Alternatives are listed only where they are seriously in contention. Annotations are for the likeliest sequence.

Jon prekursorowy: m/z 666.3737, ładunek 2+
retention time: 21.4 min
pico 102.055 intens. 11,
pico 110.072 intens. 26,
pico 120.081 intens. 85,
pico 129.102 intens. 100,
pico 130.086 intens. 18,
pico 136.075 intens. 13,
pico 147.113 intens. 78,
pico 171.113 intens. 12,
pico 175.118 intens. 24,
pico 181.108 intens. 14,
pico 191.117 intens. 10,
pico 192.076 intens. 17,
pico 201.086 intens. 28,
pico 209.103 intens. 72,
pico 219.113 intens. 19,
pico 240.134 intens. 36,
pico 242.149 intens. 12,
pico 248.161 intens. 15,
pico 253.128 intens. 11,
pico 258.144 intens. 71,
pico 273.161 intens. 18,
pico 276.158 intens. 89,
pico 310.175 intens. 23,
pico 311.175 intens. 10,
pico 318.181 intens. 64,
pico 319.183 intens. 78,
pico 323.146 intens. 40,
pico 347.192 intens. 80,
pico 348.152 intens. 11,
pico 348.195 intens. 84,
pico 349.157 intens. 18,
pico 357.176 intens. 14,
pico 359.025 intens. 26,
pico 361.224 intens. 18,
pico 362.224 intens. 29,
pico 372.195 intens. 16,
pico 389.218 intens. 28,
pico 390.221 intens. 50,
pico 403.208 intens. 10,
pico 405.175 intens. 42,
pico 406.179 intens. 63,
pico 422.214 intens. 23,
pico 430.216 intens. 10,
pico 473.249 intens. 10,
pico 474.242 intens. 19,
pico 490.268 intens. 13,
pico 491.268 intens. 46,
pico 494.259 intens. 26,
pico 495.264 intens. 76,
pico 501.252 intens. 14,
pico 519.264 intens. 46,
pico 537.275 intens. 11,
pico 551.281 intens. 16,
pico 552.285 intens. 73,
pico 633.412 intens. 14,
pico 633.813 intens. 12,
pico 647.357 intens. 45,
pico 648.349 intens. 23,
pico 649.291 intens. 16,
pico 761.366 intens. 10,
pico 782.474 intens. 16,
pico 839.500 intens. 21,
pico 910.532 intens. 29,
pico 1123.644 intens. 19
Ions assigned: y1-H2O (129.102), y1 (147.113), b2 (209.103), b3 (323.146), y10 (910.532), immonium H (110.072), b4 (422.214), y9 (839.500), y12 (1123.644), y1-NH3 (130.086), y8 (782.474), y2 (248.161), a2 (181.108), b9 (761.366)
Peptide: AHNVAGPGGPIITK
Certainty: firm, 99%
Elemental formula: C59H98N18O17
Precursor error: -2.2 ppm
Intensity explained: 23%
Backbone bonds with an ion: 8 of 13
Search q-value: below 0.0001
Organism: Rattus norvegicus
Order taken from the database: A1-H2, P7-G9, P10-I12

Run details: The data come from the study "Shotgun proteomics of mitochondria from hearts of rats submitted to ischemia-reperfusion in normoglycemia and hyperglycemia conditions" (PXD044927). Species sampled: Rattus norvegicus. The sample: material: cardiac mitochondria; treatment: ex vivo ischemia-reperfusion; medium: hyperglycemic Krebs-Henseleit buffer. Enzymatic digestion was performed using trypsin. The peptides were measured on Q Exactive HF.